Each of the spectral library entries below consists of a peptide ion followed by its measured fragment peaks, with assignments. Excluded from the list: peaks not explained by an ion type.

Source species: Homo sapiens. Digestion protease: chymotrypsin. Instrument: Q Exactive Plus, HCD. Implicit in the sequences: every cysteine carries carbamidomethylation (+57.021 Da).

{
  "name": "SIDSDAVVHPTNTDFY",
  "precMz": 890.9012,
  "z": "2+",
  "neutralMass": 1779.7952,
  "moz": [110.071, 120.081, 136.076, 173.128, 182.081, 199.107, 201.123, 235.109, 263.103, 316.149, 318.094, 329.149, 389.129, 500.199, 518.206, 529.223, 571.232, 670.304, 724.317, 857.363, 924.440, 976.415, 994.419, 1093.487, 1218.570, 1219.552, 1263.584, 1452.657],
  "I": [92, 566, 222, 999, 161, 64, 332, 58, 52, 109, 45, 177, 56, 74, 53, 62, 66, 80, 68, 139, 136, 47, 100, 78, 62, 52, 72, 155],
  "annotation": ["H immonium", "F immonium", "Y immonium", "a2", "y1", "int PT", "b2", "int DF-CO", "int DF", "b3", "int DSD", "y2", "int DSDA", "b5-H2O", "b5", "int PTNTD", "b6-H2O", "b7-H2O", "y13-H2O++", "y7", "b9", "y8-H2O", "y8", "y9", "b12-H2O", "b12-NH3", "y11", "b14"]
}
How sure: 99%

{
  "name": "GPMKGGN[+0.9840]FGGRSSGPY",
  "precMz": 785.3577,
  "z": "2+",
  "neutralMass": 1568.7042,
  "moz": [104.053, 127.086, 155.081, 201.105, 205.097, 229.100, 258.126, 260.143, 268.110, 279.133, 286.121, 336.155, 357.195, 358.170, 396.206, 414.216, 453.226, 471.238, 528.256, 617.789, 634.288, 642.800, 646.292, 694.819, 708.321, 723.344, 756.848, 762.344, 776.347, 780.361, 790.346, 927.429, 1042.451, 1099.478, 1138.479, 1156.499, 1234.549, 1284.596, 1291.569, 1415.636],
  "I": [163, 279, 455, 20, 95, 27, 104, 72, 70, 139, 183, 36, 66, 30, 32, 135, 23, 98, 31, 32, 19, 466, 48, 42, 46, 38, 47, 18, 140, 153, 45, 323, 68, 211, 19, 999, 17, 166, 40, 108],
  "annotation": ["M immonium", "a2", "b2", "int PM-CO", "int FG", "int PM", "a3", "int MK", "b3-H2O", "y2", "b3", "y3", "int PMK", "int KGGN[+0.9840]", "b4-H2O", "b4", "b5-H2O", "b5", "b6", "b13++", "y13-NH3++", "y13++", "b14++", "b15++", "y14++", "y7", "y15++", "y8-H2O", "prec-H2O++", "y8", "b8", "y9", "y10", "y11", "y12-H2O", "y12", "b13", "y13", "b14", "y14"]
}
How sure: 99%

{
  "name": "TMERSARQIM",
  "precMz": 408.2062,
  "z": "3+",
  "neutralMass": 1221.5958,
  "moz": [101.071, 102.055, 104.053, 150.058, 205.100, 233.095, 416.708, 431.241, 480.737, 486.755, 487.250, 495.761, 537.281, 552.764, 561.281, 705.370],
  "I": [112, 72, 153, 165, 274, 40, 178, 155, 254, 125, 88, 931, 108, 84, 999, 59],
  "annotation": ["Q immonium", "E immonium", "M immonium", "y1", "a2", "b2", "b7++", "y7++", "b8++", "y8-H2O++", "y8-NH3++", "y8++", "b9++", "y9-NH3++", "y9++", "y6"]
}
How sure: 99%

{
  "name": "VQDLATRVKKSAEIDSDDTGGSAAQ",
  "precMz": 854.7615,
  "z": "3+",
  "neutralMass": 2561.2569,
  "moz": [130.050, 147.076, 201.087, 211.108, 218.113, 228.134, 343.161, 827.959, 883.494, 928.985, 986.501, 1011.593, 1037.029, 1037.528, 1065.532, 1094.048, 1128.560, 1137.562, 1164.074, 1173.081, 1199.585, 1200.093, 1208.604],
  "I": [436, 999, 158, 51, 554, 157, 67, 117, 50, 71, 150, 60, 76, 115, 210, 137, 168, 225, 132, 447, 53, 85, 553],
  "annotation": ["y1-NH3", "y1", "y2-NH3", "b2-NH3", "y2", "b2", "b3", "b15++", "b8", "b17++", "b18++", "b9", "b19++", "b19++ M+1", "b20++", "b21++", "b22-H2O++", "b22++", "b23-H2O++", "b23++", "b24-H2O++", "b24-NH3++", "b24++"]
}
How sure: 99%

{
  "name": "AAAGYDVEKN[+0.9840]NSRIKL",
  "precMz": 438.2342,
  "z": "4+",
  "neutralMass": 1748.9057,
  "moz": [101.071, 115.087, 129.066, 132.102, 136.076, 143.082, 187.108, 193.097, 215.102, 221.092, 260.196, 279.097, 336.119, 365.732, 401.235, 407.153, 423.244, 487.293, 493.930, 512.939, 536.616, 542.807, 551.813, 601.349, 616.415, 649.857, 650.351, 658.862, 730.458, 740.393, 760.384, 768.904, 804.425, 845.482, 973.575, 1102.627],
  "I": [82, 999, 110, 104, 859, 647, 147, 299, 76, 84, 53, 80, 175, 59, 35, 63, 74, 147, 122, 199, 125, 70, 146, 225, 53, 42, 105, 486, 197, 142, 42, 534, 53, 350, 89, 60],
  "annotation": ["int AG-CO", "a2", "int AG", "y1", "Y immonium", "b2", "int DV-CO", "int GY-CO", "int DV", "int GY", "y2", "int YD", "int GYD", "y6++", "y10+++", "int AGYD", "y7++", "y8++", "y12+++", "y13+++", "y14+++", "y9-H2O++", "y9++", "y10++", "y5", "y11-H2O++", "y11-NH3++", "y11++", "y6", "y12++", "y13-NH3++", "y13++", "y14++", "y7", "y8", "y9"]
}
How sure: 99%